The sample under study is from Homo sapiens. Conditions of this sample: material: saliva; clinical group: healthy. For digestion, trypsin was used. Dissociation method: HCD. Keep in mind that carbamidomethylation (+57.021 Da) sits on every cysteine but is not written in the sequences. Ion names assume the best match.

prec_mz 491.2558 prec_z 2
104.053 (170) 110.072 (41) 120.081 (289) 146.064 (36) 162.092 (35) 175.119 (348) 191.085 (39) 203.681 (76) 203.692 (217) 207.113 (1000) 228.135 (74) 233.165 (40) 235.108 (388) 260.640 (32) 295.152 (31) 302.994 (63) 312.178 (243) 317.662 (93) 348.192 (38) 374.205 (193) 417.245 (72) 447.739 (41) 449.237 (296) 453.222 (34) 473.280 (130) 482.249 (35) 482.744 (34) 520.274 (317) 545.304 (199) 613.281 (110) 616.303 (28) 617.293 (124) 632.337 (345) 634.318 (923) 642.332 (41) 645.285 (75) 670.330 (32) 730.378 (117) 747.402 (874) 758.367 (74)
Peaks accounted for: 110.07 is H immonium, 120.08 is F immonium, 175.12 is y1, 207.11 is a2, 228.14 is internal LN, 235.11 is b2, 260.64 is y4++, 295.15 is y2-NH3, 312.18 is y2, 317.66 is y5++, 348.19 is b3, 374.21 is y6++, 447.74 is y7++, 449.24 is y3, 482.25 is p-H2O++, 482.74 is p-NH3++, 520.27 is y4, 617.29 is y5-NH3, 634.32 is y5, 642.33 is a6, 670.33 is b6, 730.38 is y6-NH3, 747.40 is y6
Likeliest peptide: SFLNAHHR 0.99
Mods: none | Formula: C43H64N16O11 | Precursor error: +3.1 ppm | Backbone bonds with an ion: 7 of 7 | Protein's organism: Homo sapiens | Neutral mass: 980.497 Da | Residues whose order the peaks leave open: none